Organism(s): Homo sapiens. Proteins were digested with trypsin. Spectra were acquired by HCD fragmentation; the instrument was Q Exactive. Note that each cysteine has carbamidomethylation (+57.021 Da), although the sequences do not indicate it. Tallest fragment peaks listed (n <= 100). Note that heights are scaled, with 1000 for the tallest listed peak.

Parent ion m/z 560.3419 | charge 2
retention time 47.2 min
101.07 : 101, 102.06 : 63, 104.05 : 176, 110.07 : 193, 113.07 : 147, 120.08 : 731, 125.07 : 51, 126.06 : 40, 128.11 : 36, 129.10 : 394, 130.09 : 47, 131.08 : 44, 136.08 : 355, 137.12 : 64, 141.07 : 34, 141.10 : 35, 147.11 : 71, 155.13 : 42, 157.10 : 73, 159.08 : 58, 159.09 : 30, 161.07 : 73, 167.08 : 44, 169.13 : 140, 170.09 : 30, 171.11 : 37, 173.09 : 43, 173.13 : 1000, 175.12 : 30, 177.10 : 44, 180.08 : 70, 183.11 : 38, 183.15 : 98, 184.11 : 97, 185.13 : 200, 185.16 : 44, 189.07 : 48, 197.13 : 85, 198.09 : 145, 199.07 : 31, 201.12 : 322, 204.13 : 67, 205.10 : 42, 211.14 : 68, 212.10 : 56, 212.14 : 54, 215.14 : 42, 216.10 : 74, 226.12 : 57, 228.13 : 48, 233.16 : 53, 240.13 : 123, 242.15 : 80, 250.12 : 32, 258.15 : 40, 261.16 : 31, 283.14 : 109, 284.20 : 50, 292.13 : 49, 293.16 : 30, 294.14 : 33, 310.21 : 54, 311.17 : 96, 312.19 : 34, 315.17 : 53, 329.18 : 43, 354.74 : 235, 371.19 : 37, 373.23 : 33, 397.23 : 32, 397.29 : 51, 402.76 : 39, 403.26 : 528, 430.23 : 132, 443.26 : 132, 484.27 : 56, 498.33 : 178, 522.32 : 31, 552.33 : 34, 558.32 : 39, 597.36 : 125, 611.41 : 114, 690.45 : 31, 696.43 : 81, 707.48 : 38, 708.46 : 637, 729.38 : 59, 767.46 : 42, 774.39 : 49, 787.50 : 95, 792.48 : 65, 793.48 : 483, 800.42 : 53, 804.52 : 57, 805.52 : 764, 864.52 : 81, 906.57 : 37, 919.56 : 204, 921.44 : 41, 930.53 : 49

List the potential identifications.
  SLNPPLTIVR[+10.0083] (prob. 99%)

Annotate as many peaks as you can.
173.13	a2+
183.11	b2-H2O+
185.13	y1+
201.12	b2+
284.20	y2+
312.19	PLT internal
315.17	b3+
354.74	y6++
403.26	y7++
498.33	y4+
611.41	y5+
690.45	y6-H2O+
708.46	y6+
805.52	y7+
919.56	y8+

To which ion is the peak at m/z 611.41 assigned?
The signal at m/z 611.41 corresponds to y5+, namely the last 5 residues (LTIVR), charge 1+.

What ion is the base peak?
The signal at m/z 173.13 corresponds to a2+, namely the first 2 residues (SL), charge 1+, minus CO.

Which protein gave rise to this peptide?
E3 ubiquitin-protein ligase TRIP12 (TRIP12, Q14669), residues 1931 to 1940.